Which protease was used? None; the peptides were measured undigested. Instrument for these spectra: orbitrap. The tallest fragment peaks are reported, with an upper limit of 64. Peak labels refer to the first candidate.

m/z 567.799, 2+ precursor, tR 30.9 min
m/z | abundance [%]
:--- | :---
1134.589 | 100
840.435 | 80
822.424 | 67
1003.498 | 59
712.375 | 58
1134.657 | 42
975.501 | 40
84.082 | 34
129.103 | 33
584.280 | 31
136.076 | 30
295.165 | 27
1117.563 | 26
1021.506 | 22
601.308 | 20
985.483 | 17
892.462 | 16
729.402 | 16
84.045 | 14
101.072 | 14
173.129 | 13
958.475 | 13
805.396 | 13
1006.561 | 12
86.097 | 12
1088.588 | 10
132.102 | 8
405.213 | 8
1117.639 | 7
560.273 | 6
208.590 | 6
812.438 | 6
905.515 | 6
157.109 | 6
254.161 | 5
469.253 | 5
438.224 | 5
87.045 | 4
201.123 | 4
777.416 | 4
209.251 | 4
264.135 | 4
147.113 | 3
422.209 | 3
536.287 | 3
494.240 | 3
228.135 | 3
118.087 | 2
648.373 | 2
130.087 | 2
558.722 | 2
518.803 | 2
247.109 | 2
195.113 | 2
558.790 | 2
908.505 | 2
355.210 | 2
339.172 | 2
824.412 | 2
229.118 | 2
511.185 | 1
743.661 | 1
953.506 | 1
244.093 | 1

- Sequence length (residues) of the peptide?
  9 residues in total.

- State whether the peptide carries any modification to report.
  Modifications to report: none.

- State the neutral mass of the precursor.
  1133.583 Da; that is (m/z − 1.00728) times 2.

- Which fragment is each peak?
  y1 +L = 132.102 | y2 +Y = 295.165 | b2 +RP = 254.161 | b3 +T = 355.210 | b4 +N = 469.253 | b5 +D = 584.280 | b6 +K = 712.375 | b7 +Q = 840.435 | b8 +Y = 1003.498 | y3-H2O = 405.213 | b7-H2O = 822.424 | b8-H2O = 985.483 | a7 = 812.438 | a8 = 975.501 | prec-H2O(2+) = 558.790 | prec = 1134.589 | imm Q-NH3 = 84.045 | imm K-NH3 = 84.082 | imm L/I = 86.097 | imm Q = 101.072 | imm Y = 136.076

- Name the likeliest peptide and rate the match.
  RPTNDKQYL
ID confidence: confident
Apparently also in the isolation window: KTKELIGSMK, 2+, precursor 567.83. Ions: y1 = 147.113 | y4 = 422.209 | y6 = 648.373 | y7 = 777.416 | y8 = 905.515 | y9 = 1006.561